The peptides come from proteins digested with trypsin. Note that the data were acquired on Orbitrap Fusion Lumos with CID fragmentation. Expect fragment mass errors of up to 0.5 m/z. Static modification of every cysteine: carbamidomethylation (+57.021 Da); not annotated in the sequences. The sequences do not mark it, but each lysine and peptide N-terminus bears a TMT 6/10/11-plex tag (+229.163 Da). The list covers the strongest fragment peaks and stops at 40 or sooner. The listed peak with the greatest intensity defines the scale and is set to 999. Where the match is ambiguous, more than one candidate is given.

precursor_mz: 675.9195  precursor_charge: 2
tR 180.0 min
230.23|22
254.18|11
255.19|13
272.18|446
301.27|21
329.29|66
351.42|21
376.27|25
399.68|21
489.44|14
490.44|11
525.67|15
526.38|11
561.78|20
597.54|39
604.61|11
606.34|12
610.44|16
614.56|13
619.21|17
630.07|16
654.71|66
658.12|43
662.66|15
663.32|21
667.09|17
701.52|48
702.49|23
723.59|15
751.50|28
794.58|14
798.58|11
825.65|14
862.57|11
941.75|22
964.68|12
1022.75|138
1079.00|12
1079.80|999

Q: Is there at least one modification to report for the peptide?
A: No, none to report.

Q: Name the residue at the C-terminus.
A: Arginine [R].

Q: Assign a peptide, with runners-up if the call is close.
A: VPAILAGLDPR
Match confidence: high, 99%

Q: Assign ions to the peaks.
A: 272.18 = y2; 1022.75 = y10; 329.29 = b1; 794.58 = b6; 964.68 = b8; 1079.80 = b9; 301.27 = a1

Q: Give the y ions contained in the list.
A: y2 and y10.